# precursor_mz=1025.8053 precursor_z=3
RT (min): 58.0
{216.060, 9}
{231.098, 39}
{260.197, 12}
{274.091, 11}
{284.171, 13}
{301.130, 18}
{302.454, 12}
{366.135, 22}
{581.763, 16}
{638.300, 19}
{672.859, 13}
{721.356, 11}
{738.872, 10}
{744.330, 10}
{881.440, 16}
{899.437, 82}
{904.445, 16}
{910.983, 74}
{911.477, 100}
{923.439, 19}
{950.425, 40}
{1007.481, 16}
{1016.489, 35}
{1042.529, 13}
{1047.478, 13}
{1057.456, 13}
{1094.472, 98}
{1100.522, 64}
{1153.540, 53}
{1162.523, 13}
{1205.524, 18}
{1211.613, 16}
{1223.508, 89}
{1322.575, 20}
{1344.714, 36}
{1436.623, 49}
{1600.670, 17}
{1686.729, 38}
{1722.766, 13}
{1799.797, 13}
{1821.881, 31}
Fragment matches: 284.171 is y2, 301.130 is b2, 581.763 is b10 2+, 638.300 is b11 2+, 950.425 is y8, 1047.478 is b9, 1094.472 is y10, 1162.523 is b10, 1205.524 is y11-H2O, 1223.508 is y11, 1322.575 is y12, 1436.623 is y13, 1686.729 is y15, 1799.797 is y16
ID: YHM(ox)KADSVVDLLSYNVQ(deam)GSGETTYDHK with an M+1 precursor
Assignment confidence: very likely
Other possibilities: YHM(ox)KADSVVDLLSYN(deam)VQGSGETTYDHK with an M+1 precursor, long shot
Modifications: oxidation on M3 and deamidation on Q17; Calculated monoisotopic mass: 3073.3975 Da; Share of listed intensity explained: 37%; Bond coverage: 11 of 26; Species: Homo sapiens; Observed mass: 3074.394 Da (M+1 peak); Stretches of unproven order: Y1-H2, M3-V9, S13-Y14, G18-S19, G20-D25, H26-K27

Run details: Origin (species): Homo sapiens. Sample conditions: material: depleted plasma; time: baseline; treatment: none (pre-treatment); clinical group: axial spondyloarthritis, responder. Proteins were proteolysed with trypsin. MS used: Q Exactive HF.